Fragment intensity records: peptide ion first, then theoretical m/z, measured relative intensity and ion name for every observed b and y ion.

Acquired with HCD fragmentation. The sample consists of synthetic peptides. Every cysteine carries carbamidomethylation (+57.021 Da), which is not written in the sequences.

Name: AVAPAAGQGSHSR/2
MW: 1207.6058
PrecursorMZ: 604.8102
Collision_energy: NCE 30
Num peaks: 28
171.1128 139 b2
175.1190 6 y1
242.1499 70 b3
262.1510 13 y2
339.2027 11 b4
364.6754 4 y7(2+)
399.2099 10 y3
400.1939 29 y8(2+)
410.2398 17 b5
435.7125 30 y9(2+)
481.2769 23 b6
484.2389 999 y10(2+)
486.2419 10 y4
519.7574 430 y11(2+)
538.2984 3 b7
543.2634 42 y5
569.2916 9 y12(2+)
666.3569 4 b8
671.3220 20 y6
723.3784 1 b9
728.3434 101 y7
799.3806 73 y8
810.4105 1 b10
870.4177 48 y9
947.4694 2 b11
967.4704 177 y10
1034.5013 1 b12
1038.5076 37 y11

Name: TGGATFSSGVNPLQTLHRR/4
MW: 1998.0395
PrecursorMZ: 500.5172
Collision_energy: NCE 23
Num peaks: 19
159.0764 44 b2
175.1190 56 y1
216.0979 29 b3
287.1350 31 b4
340.8736 57 y8(3+)
378.8879 112 y9(3+)
388.1827 77 b5
405.7383 41 y6(2+)
459.9285 110 y12(3+)
488.9392 121 y13(3+)
510.8067 666 y8(2+)
535.2511 126 b6
567.8282 999 y9(2+)
617.3624 127 y10(2+)
645.8731 449 y11(2+)
689.3891 509 y12(2+)
732.9052 254 y13(2+)
766.3366 95 b9
865.4050 30 b10

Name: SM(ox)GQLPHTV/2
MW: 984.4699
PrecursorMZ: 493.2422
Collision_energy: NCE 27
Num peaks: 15
110.0706 11 imm(H)
118.0863 27 y1
219.1339 59 y2
235.0747 315 b2
292.0962 50 b3
356.1928 89 y3
376.2085 8 y7(2+)
384.1789 46 b7(2+)
420.1548 105 b4
449.7262 115 y8(2+)
453.2456 502 y4
566.3297 185 y5
694.3882 54 y6
751.4097 999 y7
767.3505 28 b7

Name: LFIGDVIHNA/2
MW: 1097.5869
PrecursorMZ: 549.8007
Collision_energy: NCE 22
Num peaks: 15
204.0979 15 y2
261.1598 717 b2
341.1568 84 y3
374.2438 122 b3
419.7245 138 y8(2+)
431.2653 28 b4
454.2408 47 y4
493.2587 67 y9(2+)
546.2922 22 b5
553.3093 40 y5
645.3607 25 b6
668.3362 64 y6
725.3577 638 y7
838.4418 999 y8
985.5101 77 y9

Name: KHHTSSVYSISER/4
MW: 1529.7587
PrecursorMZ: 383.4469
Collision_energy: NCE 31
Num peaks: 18
175.1190 321 y1
196.1004 39 y3(2+)
266.1612 12 b2
304.1616 97 y2
339.6695 45 b6(2+)
389.2037 115 b7(2+)
391.1936 999 y3
403.2201 11 b3
470.7354 63 b8(2+)
470.7404 63 y8(2+)
504.2677 146 b4
504.2776 146 y4
514.2514 35 b9(2+)
514.2563 35 y9(2+)
591.2997 151 b5
591.3097 151 y5
678.3318 34 b6
777.4002 80 b7

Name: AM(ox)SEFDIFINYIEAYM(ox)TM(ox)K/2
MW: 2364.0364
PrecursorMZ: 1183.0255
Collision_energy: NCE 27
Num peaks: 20
219.0798 574 b2
294.1482 125 y2
306.1118 149 b3
395.1959 262 y3
435.1544 360 b4
542.2313 671 y4
582.2228 310 b5
697.2498 683 b6
705.2946 423 y5
776.3317 660 y6
810.3339 607 b7
905.3743 660 y7
957.4022 352 b8
1018.4584 318 y8
1070.4863 313 b9
1181.5217 367 y9
1295.5647 999 y10
1408.6487 524 y11
1555.7172 851 y12
1668.8011 139 y13

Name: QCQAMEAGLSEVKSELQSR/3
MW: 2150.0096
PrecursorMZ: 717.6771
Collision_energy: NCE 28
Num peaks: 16
175.1190 76 y1
289.0965 244 b2
503.2936 57 y4
581.8068 177 y10(2+)
632.3362 51 y5
666.8595 437 y12(2+)
702.3781 747 y13(2+)
719.3682 244 y6
766.8994 746 y14(2+)
832.4196 999 y15(2+)
847.4632 195 y7
867.9382 735 y16(2+)
881.4109 67 b16(2+)
931.9675 351 y17(2+)
946.5316 66 y8
1162.6062 76 y10

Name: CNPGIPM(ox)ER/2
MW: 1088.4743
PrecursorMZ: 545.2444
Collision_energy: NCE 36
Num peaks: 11
175.1190 300 y1
274.6285 25 y4(2+)
275.0808 432 b2
304.1616 34 y2
408.2076 190 y7(2+)
429.1551 74 b4
451.1969 20 y3
548.2497 999 y4
661.3338 136 y5
718.3552 284 y6
815.4080 705 y7